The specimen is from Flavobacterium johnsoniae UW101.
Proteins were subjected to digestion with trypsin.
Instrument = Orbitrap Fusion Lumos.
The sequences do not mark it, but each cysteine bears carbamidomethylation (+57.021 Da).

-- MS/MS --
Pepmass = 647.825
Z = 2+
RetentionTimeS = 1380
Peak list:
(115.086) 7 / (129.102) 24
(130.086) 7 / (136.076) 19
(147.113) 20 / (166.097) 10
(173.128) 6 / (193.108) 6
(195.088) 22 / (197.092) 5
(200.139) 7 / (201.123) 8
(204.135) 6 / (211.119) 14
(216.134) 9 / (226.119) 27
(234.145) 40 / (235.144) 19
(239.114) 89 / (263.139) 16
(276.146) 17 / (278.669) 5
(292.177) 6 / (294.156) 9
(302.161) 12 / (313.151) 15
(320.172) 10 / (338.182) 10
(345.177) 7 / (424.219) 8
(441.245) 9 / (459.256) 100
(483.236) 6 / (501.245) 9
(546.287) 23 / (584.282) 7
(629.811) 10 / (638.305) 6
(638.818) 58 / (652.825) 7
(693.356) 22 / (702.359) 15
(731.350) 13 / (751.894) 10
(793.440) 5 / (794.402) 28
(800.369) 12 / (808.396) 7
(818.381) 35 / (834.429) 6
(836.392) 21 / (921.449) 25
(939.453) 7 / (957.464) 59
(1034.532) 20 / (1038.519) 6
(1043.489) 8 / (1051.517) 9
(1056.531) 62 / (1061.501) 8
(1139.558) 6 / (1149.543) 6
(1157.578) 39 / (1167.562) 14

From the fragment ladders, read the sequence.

The precursor ion at m/z 647.825 carries charge 2+, so its neutral mass is 1293.635 Da.

y-ion series, C-terminus onward, starting at 19.018 (water plus a proton):
y1 147.113: +128.095 = K
y2 234.145: +87.032 = S
y4 459.256: +225.111 = maybe P + Q; order not shown
y5 546.287: +87.031 = S
y6 693.356: +147.069 = F
y7 794.402: +101.046 = T
y8 957.464: +163.062 = Y
y9 1056.531: +99.067 = V
y10 1157.578: +101.047 = T
MH+ - last y ion: 137.06 = H

For the b series, read from the N-terminus and start from a proton (1.007):
b2 239.114: +238.107 = maybe H + T; order not shown
b3 338.182: +99.068 = V
b4 501.245: +163.063 = Y
b(n) 836.392: +335.147 = residues left unassigned
b(n) 1061.501: +225.109 = maybe P + Q; order not shown
Last b ion to MH+ minus water: 215.13 = maybe K + S; order not shown

Sequence with mass gaps: HTVYTFS(225.109 Da)SK.

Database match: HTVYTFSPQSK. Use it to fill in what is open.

Gap 225.109 -> PQ (225.111)
The whole peptide comes to 1293.635 Da, against 1293.635 measured.

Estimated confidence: 99%
Peak identities:
ion	m/z
y(1)	147.113
y(2)	234.145
y(4)	459.256
y(5)	546.287
y(6)	693.356
y(7)	794.402
y(8)	957.464
y(9)	1056.531
y(10)	1157.578
b(2)	239.114
b(3)	338.182
b(4)	501.245
b(7)	836.392
b(9)	1061.501
y(1)-H2O	129.102
y(1)-NH3	130.086
y(2)-H2O	216.134
y(3)-NH3	345.177
y(4)-H2O	441.245
y(8)-H2O	939.453
y(9)-H2O	1038.519
b(3)-H2O	320.172
b(4)-H2O	483.236
b(5)-H2O	584.282
b(6)-H2O	731.350
b(7)-H2O	818.381
b(9)-H2O	1043.489
a(2)	211.119
a(7)	808.396
precursor-H2O 2+	638.818
internal TV-CO	173.128
internal TV	201.123
internal PQ	226.119
internal VY-CO	235.144
internal VY	263.139
internal SPQ	313.151
imm(Y)	136.076